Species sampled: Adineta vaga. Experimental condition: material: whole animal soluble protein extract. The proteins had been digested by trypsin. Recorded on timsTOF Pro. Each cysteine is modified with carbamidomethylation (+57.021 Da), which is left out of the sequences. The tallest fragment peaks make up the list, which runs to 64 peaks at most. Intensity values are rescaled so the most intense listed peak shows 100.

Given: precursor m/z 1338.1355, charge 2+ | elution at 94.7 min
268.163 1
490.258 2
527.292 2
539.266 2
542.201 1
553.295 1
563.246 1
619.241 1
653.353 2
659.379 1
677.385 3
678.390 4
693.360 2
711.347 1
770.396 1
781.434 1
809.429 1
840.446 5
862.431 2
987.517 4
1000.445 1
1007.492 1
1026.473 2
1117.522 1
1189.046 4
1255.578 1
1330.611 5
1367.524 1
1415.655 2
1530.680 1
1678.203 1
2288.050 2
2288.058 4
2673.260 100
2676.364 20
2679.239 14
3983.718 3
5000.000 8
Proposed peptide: IYISSLYFGTDPYEYEMIDSIR (90%)
PTMs: none
Chemical formula: C124H179N25O39S
Matched intensity: 9%
Backbone bonds with an ion: 7 of 21
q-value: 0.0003
Protein match: CDP-diacylglycerol--glycerol-3-phosphate 3-phosphatidyltransferase (XAT740_LOCUS38918, A0A815SES3)
Location: 42-63
Precursor neutral mass: 2674.256 Da
Residues the ladder does not order: I1-L6, G9-T10, P12-E14, Y15-I18, D19-R22
What each peak is: 840.45 [b7], 987.52 [b8], 677.39 [b6], 1415.66 [y11], 1026.47 [y8], 490.26 [y4], 659.38 [b6-H2O], 1530.68 [y12]